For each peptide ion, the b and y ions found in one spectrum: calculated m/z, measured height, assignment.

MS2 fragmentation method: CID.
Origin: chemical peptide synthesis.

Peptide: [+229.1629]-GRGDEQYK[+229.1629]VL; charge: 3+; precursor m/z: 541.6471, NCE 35
222.150 4 <b2^2>
231.170 5 <y2>
250.661 2 <b3^2>
287.192 1 <b1>
308.174 100 <b4^2>
372.696 34 <b5^2>
436.725 13 <b6^2>
440.279 3 <y5^2>
443.293 2 <b2>
500.314 3 <b3>
518.256 12 <b7^2>
588.428 19 <y3>
590.824 2 <y8^2>
615.341 5 <b4>
668.875 10 <y9^2>
696.885 7 <b8^2>
744.384 2 <b5>
746.420 5 <b9^2>
751.492 12 <y4>
872.442 1 <b6>
879.550 17 <y5>
1008.593 21 <y6>

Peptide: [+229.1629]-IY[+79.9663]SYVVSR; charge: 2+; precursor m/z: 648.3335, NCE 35
230.648 16 <y4^2>
262.151 19 <y2>
343.254 17 <b1>
361.219 40 <y3>
460.288 11 <y4>
586.284 7 <b2>
623.351 6 <y5>
673.316 7 <b3>
710.383 8 <y6>
836.379 38 <b4>
935.448 100 <b5>
953.413 26 <y7>
1034.516 63 <b6>
1121.548 11 <b7>

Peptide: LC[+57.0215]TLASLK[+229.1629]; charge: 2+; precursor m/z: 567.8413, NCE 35
274.122 12 <b2>
375.170 13 <b3>
376.276 100 <y1>
431.284 3 <y6^2>
488.254 12 <b4>
489.360 46 <y2>
511.299 6 <y7^2>
576.392 68 <y3>
646.323 13 <b6>
647.429 50 <y4>
759.407 23 <b7>
760.513 27 <y5>
861.561 35 <y6>

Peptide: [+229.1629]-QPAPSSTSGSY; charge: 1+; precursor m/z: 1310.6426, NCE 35
455.282 4 <b2>
526.319 26 <b3>
601.246 1 <y6>
710.403 6 <b5>
785.331 49 <y8>
797.435 7 <b6>
856.368 4 <y9>
898.483 11 <b7>
953.421 100 <y10>
985.515 11 <b8>
1042.537 9 <b9>
1129.569 27 <b10>

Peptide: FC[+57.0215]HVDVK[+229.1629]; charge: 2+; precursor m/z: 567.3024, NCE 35
308.106 5 <b2>
376.276 45 <y1>
413.753 100 <y5^2>
445.165 30 <b3>
475.344 35 <y2>
493.768 17 <y6^2>
544.234 33 <b4>
590.371 96 <y3>
659.261 15 <b5>
689.440 48 <y4>
758.329 23 <b6>
826.498 22 <y5>

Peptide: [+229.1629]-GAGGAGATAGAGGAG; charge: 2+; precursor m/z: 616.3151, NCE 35
261.119 4 <y4>
389.178 8 <y6>
460.215 4 <y7>
472.272 2 <b4>
543.309 100 <b5>
561.263 4 <y8>
600.330 4 <b6>
671.367 6 <b7>
772.415 8 <b8>
843.452 15 <b9>
900.474 4 <b10>
971.511 15 <b11>
1028.532 4 <b12>

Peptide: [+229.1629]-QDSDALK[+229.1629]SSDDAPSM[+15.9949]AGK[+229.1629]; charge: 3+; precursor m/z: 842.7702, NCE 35
433.297 3 <y2>
473.256 11 <b2>
504.334 3 <y3>
608.851 6 <b7^2>
652.367 3 <b8^2>
675.315 17 <b4>
753.396 44 <b10^2>
810.909 100 <b11^2>
846.428 6 <b12^2>
894.954 17 <b13^2>
906.492 17 <y7>
926.498 14 <y14^2>
1021.519 8 <y8>
1027.527 8 <y16^2>

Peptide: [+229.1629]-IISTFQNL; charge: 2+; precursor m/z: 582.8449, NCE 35
246.145 30 <y2>
343.254 17 <b1>
374.203 23 <y3>
456.338 63 <b2>
521.272 20 <y4>
543.370 23 <b3>
622.320 7 <y5>
644.418 30 <b4>
709.352 13 <y6>
791.486 60 <b5>
822.436 10 <y7>
919.545 100 <b6>
1033.588 7 <b7>

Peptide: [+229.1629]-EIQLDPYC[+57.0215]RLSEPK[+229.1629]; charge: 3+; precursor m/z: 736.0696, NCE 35
359.213 3 <b1>
472.297 2 <b2>
473.328 10 <y2>
559.813 1 <y7^2>
600.355 3 <b3>
689.403 100 <y4>
702.861 1 <b9^2>
713.440 2 <b4>
802.487 2 <y5>
803.927 1 <y11^2>
828.466 68 <b5>
867.956 6 <y12^2>
924.498 4 <y13^2>
925.519 1 <b6>

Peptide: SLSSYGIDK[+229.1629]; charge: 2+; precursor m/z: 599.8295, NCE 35
201.123 5 <b2>
288.155 4 <b3>
331.208 1 <y4^2>
375.187 4 <b4>
376.276 38 <y1>
412.739 8 <y5^2>
456.255 8 <y6^2>
491.303 100 <y2>
499.771 43 <y7^2>
538.251 13 <b5>
556.313 7 <y8^2>
604.387 5 <y3>
661.408 86 <y4>
708.356 21 <b7>
823.383 14 <b8>
824.472 33 <y5>
911.504 10 <y6>
998.536 9 <y7>

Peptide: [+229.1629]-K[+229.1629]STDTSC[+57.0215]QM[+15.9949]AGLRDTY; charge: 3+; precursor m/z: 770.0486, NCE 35
445.771 100 <b4^2>
539.811 8 <b6^2>
619.826 8 <b7^2>
683.855 33 <b8^2>
709.806 33 <y12^2>
724.362 17 <y6>
792.892 8 <b10^2>
795.400 17 <y7>
821.402 8 <b11^2>
877.945 17 <b12^2>
1418.604 17 <y12>